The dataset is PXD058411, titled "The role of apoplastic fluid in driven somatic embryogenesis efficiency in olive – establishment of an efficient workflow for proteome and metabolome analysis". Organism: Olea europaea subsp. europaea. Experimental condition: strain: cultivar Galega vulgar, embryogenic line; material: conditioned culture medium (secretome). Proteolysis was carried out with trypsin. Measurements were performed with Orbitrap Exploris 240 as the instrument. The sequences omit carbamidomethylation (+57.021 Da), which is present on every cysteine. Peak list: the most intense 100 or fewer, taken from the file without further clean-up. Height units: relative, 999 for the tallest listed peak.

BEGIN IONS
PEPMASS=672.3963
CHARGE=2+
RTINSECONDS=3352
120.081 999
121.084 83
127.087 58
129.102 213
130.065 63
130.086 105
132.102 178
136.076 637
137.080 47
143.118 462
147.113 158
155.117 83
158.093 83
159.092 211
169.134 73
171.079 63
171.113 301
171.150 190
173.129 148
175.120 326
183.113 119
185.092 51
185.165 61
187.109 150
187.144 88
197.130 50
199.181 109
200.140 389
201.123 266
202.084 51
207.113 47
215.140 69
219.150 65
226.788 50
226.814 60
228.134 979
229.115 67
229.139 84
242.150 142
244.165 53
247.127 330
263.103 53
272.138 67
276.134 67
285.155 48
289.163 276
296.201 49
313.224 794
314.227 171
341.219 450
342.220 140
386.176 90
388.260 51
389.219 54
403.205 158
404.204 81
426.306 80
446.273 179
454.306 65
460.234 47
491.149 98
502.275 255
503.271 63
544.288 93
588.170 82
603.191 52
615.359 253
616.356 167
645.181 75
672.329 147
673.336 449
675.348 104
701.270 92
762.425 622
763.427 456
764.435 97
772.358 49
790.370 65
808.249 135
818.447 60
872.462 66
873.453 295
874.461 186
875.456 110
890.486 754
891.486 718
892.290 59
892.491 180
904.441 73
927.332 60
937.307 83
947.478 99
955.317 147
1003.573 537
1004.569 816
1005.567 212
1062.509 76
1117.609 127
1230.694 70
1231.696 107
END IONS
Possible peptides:
  LGGIIQFLVNNR: confident, 99%
Formula: C61H102N18O16; Theoretical neutral mass: 1342.7721 Da; Mass error: +4.4 ppm; Matched intensity: 57%; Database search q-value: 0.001; Species: Olea europaea; Cleavage: one end was not made by the enzyme; Order taken from the database: none
Annotated peaks:
120.081: immonium F
228.134: b3+
313.224: a4+
890.486: y7+
891.486: y7+ M+1
762.425: y6+
1003.573: y8+
143.118: a2+
763.427: y6+ M+1
341.219: b4+
200.140: a3+
175.120: y1+
171.113: b2+
873.453: y7-NH3+
289.163: y2+
502.275: y4+
615.359: y5+
874.461: y7-NH3+ M+1
892.491: y7+ M+2
314.227: a4+ M+1
403.205: y3+
242.150: int(IQ)
342.220: b4+ M+1
764.435: y6+ M+2
386.176: y3-NH3+
229.139: b3+ M+1
158.093: y1-NH3+
121.084: immonium F M+1
426.306: a5+
1230.694: y11+
276.134: int(QF)
272.138: y2-NH3+
454.306: b5+
389.219: int(IQF)